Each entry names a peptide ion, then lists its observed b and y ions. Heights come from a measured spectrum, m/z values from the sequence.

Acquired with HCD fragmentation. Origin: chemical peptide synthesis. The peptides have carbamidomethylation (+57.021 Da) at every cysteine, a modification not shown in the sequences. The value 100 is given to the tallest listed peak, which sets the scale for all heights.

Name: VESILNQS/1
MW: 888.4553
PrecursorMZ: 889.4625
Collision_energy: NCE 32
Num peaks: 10
106.050 5 y1
229.118 47 b2
234.108 28 y2
316.150 100 b3
348.151 37 y3
429.234 36 b4
461.235 12 y4
542.318 12 b5
656.361 8 b6
784.420 11 b7

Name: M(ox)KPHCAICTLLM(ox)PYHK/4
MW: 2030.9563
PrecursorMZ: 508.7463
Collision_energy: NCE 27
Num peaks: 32
147.113 6 y1
255.628 3 b4^2
272.648 12 y4^2
276.138 7 b2
284.172 17 y2
335.644 3 b5^2
346.165 11 y5^2
371.162 8 b6^2
372.498 2 b9^3
402.707 14 y6^2
427.704 20 b7^2
447.235 7 y3
447.887 2 b11^3
496.899 3 b12^3
507.720 26 b8^2
508.245 41 y12^3
510.249 7 b4
544.288 100 y4
558.243 95 b9^2
586.283 7 y14^3
589.788 8 y9^2
614.785 93 b10^2
646.331 3 y10^2
671.327 39 b11^2
681.849 3 y11^2
691.323 50 y5
744.845 2 b12^2
761.864 3 y12^2
804.407 42 y6
854.401 3 b7
917.491 3 y7
1115.479 2 b9

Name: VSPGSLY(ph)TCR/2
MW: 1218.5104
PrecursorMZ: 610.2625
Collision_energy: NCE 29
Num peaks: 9
187.108 3 b2
436.197 1 y3
517.212 100 y8^2
560.728 9 y9^2
679.227 5 y4
792.311 4 y5
879.343 6 y6
936.365 10 y7
1033.417 9 y8